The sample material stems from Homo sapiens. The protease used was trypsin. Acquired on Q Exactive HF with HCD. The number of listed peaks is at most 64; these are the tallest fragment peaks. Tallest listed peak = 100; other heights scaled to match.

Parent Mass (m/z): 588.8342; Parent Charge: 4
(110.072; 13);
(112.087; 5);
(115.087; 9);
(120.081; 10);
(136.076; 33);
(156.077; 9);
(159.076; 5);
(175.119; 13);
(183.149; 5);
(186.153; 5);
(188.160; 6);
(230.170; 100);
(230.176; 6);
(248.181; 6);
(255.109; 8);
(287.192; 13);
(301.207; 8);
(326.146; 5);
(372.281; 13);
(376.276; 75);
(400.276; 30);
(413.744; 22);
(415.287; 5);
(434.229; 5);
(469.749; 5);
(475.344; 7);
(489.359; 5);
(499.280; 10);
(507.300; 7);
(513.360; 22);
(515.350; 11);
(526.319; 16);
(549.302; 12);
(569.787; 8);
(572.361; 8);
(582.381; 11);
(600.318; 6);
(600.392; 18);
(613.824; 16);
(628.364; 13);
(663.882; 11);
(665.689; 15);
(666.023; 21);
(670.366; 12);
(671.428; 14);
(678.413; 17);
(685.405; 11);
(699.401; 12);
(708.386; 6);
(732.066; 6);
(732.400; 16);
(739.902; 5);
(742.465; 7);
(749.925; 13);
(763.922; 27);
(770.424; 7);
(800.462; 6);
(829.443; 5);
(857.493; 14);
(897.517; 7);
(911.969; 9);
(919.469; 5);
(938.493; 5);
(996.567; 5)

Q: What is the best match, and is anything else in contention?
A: (tmt)-GIISAADRLEAAEMYRK(tmt) [99%]

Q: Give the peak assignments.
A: {"112.09": "immonium R-17", "136.08": "immonium Y", "159.08": "internal SA", "230.17": "whole tag", "287.19": "b1", "372.28": "a2", "376.28": "y1", "400.28": "b2", "413.74": "y4^2+", "469.75": "y5-17^2+", "499.28": "y10^3+", "507.30": "b8^2+", "513.36": "b3", "515.35": "y2-17", "549.30": "y7^2+", "582.38": "b4-18", "600.39": "b4", "613.82": "y8^2+", "628.36": "b10^2+", "663.88": "b11^2+", "670.37": "y9^2+", "671.43": "b5", "678.41": "y3-17", "699.40": "b12^2+", "739.90": "y10-17^2+", "742.47": "b6", "763.92": "b13^2+", "829.44": "b14^2+", "857.49": "b7", "911.97": "y14-17^2+", "938.49": "y5-17", "996.57": "b8-17"}